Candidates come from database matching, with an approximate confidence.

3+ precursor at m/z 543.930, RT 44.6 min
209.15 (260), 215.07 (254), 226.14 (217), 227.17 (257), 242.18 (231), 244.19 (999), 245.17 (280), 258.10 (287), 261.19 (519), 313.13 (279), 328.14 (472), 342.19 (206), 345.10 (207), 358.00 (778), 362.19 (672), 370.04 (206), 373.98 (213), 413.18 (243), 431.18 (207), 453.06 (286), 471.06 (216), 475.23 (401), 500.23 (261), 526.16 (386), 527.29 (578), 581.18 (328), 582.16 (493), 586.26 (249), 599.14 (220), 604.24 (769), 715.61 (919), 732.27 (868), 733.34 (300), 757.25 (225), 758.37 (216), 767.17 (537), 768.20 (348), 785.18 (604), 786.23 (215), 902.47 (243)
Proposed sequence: QPEDEWIQEITNK (very high)
Monoisotopic mass: 1628.7682 Da
Matched intensity: 38%
Protein: N5-carboxyaminoimidazole ribonucleotide synthase (purK, P12045)
Location: 358-370
Peaks accounted for:
226.14,b2
261.19,y2
345.10,y3-NH3
362.19,y3
453.06,b4-NH3
475.23,y4
581.18,y9++ or b5-H2O
586.26,y5-H2O
599.14,b5
604.24,y5
732.27,y6
733.34,y6 13C
785.18,b6
786.23,b6 13C

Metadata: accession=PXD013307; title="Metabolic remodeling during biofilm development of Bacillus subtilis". The sample is from Bacillus subtilis subsp. subtilis NCIB 3610 = ATCC 6051 = DSM 10. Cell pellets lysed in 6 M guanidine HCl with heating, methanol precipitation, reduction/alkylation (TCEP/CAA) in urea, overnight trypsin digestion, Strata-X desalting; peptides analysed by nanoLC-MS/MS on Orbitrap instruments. Recorded for this sample: strain: NCIB 3610; material: pellicle biofilm cells; time: 28 h. Proteins were cut into peptides with trypsin. Spectra were acquired by HCD fragmentation. Fragment m/z values are accurate only to about 0.5.